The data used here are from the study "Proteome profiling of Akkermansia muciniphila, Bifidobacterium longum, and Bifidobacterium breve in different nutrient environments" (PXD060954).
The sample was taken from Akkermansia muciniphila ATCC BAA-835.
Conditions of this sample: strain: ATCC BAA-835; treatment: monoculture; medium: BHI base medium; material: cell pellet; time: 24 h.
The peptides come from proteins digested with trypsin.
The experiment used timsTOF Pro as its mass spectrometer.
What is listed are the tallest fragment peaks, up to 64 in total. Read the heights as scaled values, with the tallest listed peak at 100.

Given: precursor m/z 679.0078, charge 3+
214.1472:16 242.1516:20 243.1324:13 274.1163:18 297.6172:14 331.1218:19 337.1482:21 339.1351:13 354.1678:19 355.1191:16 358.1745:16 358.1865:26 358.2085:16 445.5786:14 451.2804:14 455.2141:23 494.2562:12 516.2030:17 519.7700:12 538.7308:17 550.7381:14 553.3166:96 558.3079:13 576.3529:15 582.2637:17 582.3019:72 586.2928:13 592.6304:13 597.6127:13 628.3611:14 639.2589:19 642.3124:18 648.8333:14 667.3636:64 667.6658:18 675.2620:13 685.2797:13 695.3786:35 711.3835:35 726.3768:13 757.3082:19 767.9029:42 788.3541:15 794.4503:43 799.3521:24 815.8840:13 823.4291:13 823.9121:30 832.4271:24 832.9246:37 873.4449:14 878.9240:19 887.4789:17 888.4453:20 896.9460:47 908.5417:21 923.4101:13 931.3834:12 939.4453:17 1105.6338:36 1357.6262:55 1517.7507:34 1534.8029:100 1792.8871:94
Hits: {"ELEENSPMPTIVLSHNPK": "99%"}
Modified residues: none
Elemental formula: C88H143N23O30S
Error: -3.7 ppm
Intensity explained: 52%
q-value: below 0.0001
Protein match: Metallophosphoesterase (Amuc_1279, B2URL9)
Species: Akkermansia muciniphila
Order not shown by the fragments: E1-L2, N5-S6, P9-I11, S14-H15, N16-K18
Interpreted peaks:
b2: 243.1324
int(ENS): 331.1218
b3-H2O: 354.1678
y3: 358.2085
y10^2: 553.3166
y5: 582.3019
y12^2: 667.3636
y6: 695.3786
y14^2: 767.9029
y7: 794.4503
b7: 799.3521
y15-H2O^2: 823.4291
y15-NH3^2: 823.9121
y15^2: 832.4271
y15^2 13C: 832.9246
y16-NH3^2: 888.4453
y16^2: 896.9460
y10: 1105.6338
y14: 1534.8029
y16: 1792.8871